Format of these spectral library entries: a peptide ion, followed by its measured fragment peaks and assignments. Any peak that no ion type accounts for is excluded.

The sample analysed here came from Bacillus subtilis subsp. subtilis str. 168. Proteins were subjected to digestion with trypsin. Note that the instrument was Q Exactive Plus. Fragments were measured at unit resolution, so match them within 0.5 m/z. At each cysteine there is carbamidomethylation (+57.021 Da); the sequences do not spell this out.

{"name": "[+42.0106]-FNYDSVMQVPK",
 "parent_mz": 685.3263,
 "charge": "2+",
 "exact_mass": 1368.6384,
 "ions": [[244.25,25,"y2+"],[286.16,21,"b2-H2O+"],[304.16,18,"b2+"],[343.35,25,"y3+"],[467.25,14,"b3+"],[471.48,12,"y4+"],[582.29,15,"b4+"],[590.84,10,"y10++"],[602.49,36,"y5+"],[768.25,10,"b6+"],[788.56,33,"y7+"],[899.31,14,"b7+"],[903.48,86,"y8+"],[1027.43,16,"b8+"],[1048.69,7,"y9-H2O+"],[1066.60,100,"y9+"],[1108.52,32,"b9-H2O+"],[1109.63,14,"b9-H2O+ iso1"],[1126.59,67,"b9+"]]}
Estimated confidence: 85%

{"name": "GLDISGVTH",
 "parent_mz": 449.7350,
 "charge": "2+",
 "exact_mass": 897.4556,
 "ions": [[143.06,10,"a2+"],[156.02,2,"y1+"],[170.95,15,"b2+"],[239.14,2,"y2-H2O+"],[257.11,10,"y2+"],[286.02,23,"b3+"],[356.15,6,"y3+"],[364.63,3,"y7++"],[371.12,19,"a4+"],[399.10,35,"b4+"],[413.18,58,"y4+"],[414.26,5,"y4+ iso1"],[458.18,5,"a5+"],[468.30,3,"b5-H2O+"],[486.17,34,"b5+"],[500.22,100,"y5+"],[543.26,2,"b6+"],[613.35,29,"y6+"],[624.26,3,"b7-H2O+"],[642.25,5,"b7+"],[710.38,3,"y7-H2O+"],[728.35,82,"y7+"],[729.43,3,"y7+ iso1"],[743.25,3,"b8+"]]}
Estimated confidence: 99%

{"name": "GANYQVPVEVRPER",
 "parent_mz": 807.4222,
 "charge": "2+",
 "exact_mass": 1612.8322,
 "ions": [[401.25,24,"y3+"],[406.10,16,"b4+"],[491.39,40,"y8++"],[517.31,16,"b5-NH3+"],[616.28,44,"b6-NH3+"],[633.33,14,"b6+"],[638.35,19,"y5-H2O+"],[656.44,78,"y5+"],[657.45,16,"y5+ iso1"],[686.60,27,"y11++"],[743.48,24,"y12++"],[958.41,19,"b9+"],[981.50,100,"y8+"],[982.63,30,"y8+ iso1"],[1063.71,25,"y9-NH3+"],[1080.65,15,"y9+"],[1213.70,29,"b11+"],[1214.75,11,"b11+ iso1"],[1439.78,42,"b13+"],[1440.81,18,"b13+ iso1"]]}
Estimated confidence: 99%